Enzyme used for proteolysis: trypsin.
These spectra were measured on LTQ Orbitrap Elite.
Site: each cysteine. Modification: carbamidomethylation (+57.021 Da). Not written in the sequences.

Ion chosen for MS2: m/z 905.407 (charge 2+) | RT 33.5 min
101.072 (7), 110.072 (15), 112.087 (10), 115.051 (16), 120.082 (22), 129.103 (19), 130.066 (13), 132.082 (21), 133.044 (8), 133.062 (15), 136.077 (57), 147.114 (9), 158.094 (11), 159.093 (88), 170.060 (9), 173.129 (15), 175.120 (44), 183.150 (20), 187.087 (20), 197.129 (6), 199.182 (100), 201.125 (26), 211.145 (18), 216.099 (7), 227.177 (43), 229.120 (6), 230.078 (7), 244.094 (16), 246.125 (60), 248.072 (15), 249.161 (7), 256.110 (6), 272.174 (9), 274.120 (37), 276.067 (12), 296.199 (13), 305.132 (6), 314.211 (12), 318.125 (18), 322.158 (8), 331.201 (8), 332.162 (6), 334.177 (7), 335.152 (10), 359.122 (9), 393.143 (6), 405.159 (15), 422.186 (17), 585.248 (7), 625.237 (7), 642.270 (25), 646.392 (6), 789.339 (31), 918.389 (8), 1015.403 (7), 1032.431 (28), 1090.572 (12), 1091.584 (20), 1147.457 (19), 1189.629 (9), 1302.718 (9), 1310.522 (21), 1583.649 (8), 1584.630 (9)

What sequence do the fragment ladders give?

Precursor neutral mass is 1808.799 Da (m/z 905.407, charge state 2+).

y series, read from the C-terminus, beginning at water plus a proton (19.018):
y1 175.120: +156.102 = R
y 789.339: +614.219 = residues left unassigned
y 918.389: +129.050 = E
y 1032.431: +114.042 = N
y 1147.457: +115.026 = D
y 1310.522: +163.065 = Y
y 1583.649: +273.127 = a gap consistent with C(+57.02) + L/I, or S + W
Going from the last y ion to the whole peptide (MH+): 226.16 = a mass that would fit L/I + L/I

b-ion ladder, read starting at the N-terminus, from a single proton (1.007):
b2 227.177: +226.170 = a mass that would fit L/I + L/I
b3 314.211: +87.034 = S

The complement of y 1310.522 lies 186.08 from b 314.211: W

Putting the steps together: <gap 226.170>SWYDNE<gap 614.219>R. This is not a full sequence.

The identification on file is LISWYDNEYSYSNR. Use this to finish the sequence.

226.170 Da is LI, whose residues add up to 226.168.
614.219 Da is YSYSN, whose residues add up to 614.234.
Calculated mass 1808.801 Da; observed 1808.799 Da.

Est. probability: 0.99
Peak identities: 199.182: a2, 159.093: Imm-W, 136.077: Imm-Y, 175.120: y1, 227.177: b2, 789.339: y6, 1032.431: y8, 1310.522: y10, 1147.457: y9, 296.199: b3-H2O, 314.211: b3, 158.094: y1-NH3, 112.087: Imm-R-NH3, 918.389: y7, 1583.649: y12, 1015.403: y8-NH3